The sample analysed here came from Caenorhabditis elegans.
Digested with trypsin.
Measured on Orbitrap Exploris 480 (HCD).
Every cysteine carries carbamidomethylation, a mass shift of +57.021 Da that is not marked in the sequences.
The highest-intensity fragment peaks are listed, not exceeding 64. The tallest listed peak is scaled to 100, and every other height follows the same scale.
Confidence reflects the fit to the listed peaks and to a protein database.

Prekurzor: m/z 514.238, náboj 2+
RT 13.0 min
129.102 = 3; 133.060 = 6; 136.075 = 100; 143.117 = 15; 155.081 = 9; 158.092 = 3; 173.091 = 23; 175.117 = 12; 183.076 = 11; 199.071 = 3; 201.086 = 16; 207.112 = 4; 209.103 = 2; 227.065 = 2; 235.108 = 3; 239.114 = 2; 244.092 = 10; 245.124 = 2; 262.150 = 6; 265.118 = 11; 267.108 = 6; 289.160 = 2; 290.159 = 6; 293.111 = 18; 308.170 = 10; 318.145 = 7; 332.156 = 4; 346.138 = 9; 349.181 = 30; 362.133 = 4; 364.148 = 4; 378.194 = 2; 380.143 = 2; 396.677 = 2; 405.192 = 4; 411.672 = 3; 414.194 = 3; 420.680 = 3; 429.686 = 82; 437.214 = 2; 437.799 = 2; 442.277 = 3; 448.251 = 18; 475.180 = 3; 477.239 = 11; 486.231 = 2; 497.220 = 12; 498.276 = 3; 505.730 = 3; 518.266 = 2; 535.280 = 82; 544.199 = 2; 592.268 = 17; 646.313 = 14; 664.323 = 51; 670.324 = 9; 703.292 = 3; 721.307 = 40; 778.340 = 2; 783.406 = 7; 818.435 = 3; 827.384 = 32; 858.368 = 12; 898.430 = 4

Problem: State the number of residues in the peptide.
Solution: It has 9 residues.

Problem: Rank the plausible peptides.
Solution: EAYESVSSR
Reliability: 99%
Could also be: none in contention

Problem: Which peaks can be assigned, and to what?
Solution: 136.075 imm Y; 535.280 y5; 664.323 y6; 827.384 y7; 349.181 y3; 173.091 a2; 448.251 y4; 293.111 internal YE; 201.086 b2; 646.313 y6-H2O; 175.117 y1; 183.076 b2-H2O; 265.118 internal YE-CO; 346.138 b3-H2O; 262.150 y2; 332.156 y3-NH3; 898.430 y8; 207.112 internal AY-CO; 364.148 b3; 362.133 internal YES-H2O; 405.192 y7-H2O++; 414.194 y7++; 235.108 internal AY; 475.180 b4-H2O; 158.092 y1-NH3; 380.143 internal YES; 245.124 y2-NH3

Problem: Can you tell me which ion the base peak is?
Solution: It is imm Y at m/z 136.075: the immonium ion of tyrosine.

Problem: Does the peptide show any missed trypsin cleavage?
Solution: No missed sites.